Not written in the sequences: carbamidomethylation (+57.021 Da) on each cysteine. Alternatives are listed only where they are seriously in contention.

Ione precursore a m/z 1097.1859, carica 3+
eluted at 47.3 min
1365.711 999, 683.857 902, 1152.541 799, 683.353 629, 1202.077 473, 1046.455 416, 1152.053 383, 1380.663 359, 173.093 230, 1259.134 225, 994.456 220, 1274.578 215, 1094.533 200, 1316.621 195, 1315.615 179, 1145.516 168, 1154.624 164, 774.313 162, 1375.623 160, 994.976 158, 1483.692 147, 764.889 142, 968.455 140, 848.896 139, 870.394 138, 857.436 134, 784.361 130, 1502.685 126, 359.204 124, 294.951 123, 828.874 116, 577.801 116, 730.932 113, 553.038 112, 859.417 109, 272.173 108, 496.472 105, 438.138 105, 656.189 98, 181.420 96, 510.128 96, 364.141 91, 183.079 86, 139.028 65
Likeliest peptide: ATLDEEDLVDSLSEGDAYPNGLQVNFHSPR isolated at M+1, 85%; alternatively another sequence or form, 15%
Mods: none
Matched intensity: 47%
Cleavages seen: 11 of 29
Observed mass: 3288.536 Da (M+1 peak)
Fragment assignments: b2 (173.093) | y2 (272.173) | y3 (359.204) | y10(2+) (577.801) | y12(2+) (683.353) | y12(2+)+i (683.857) | y13(2+) (764.889) | b7 (774.313) | b9-H2O (968.455) | y18(2+) (994.456) | y20(2+) (1094.533) | y21(2+) (1152.053) | y10 (1154.624) | y24(2+) (1315.615) | y12 (1365.711)

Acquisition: The sample comes from Homo sapiens. Enzymatic digestion was performed using trypsin. Fragment ions were generated by HCD.